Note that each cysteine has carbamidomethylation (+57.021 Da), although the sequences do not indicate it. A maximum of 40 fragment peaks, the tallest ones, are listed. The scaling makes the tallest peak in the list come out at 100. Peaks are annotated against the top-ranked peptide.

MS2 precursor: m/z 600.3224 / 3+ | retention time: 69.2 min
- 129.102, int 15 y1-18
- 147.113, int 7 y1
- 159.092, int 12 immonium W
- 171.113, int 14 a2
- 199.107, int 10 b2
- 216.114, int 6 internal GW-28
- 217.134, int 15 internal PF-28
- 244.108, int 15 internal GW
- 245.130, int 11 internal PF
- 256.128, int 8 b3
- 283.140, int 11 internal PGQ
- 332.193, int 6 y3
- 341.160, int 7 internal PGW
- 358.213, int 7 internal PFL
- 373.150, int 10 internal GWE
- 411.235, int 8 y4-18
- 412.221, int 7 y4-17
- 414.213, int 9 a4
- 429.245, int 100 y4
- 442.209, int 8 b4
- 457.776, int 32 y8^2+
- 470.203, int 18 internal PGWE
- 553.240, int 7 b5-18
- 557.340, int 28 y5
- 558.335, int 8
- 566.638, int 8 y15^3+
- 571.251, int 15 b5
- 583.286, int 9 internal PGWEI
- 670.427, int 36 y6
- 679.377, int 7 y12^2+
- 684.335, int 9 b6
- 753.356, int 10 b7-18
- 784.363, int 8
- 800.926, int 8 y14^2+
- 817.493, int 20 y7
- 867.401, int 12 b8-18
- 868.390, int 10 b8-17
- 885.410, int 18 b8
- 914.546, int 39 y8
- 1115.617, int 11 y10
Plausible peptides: {"TPGWEISNPFLKPGQK": "99%"}
Matched intensity: 97%
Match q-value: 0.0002
Organism: Segatella baroniae
Measured neutral mass: 1797.945 Da
Stretches of unproven order: S7-N8, G14-Q15

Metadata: The origin of the sample is Segatella baroniae B14. The sample: strain: B14; material: cells; medium: M2-B. Digestion of the proteins employed trypsin. Which instrument and fragmentation? Q Exactive HF and HCD.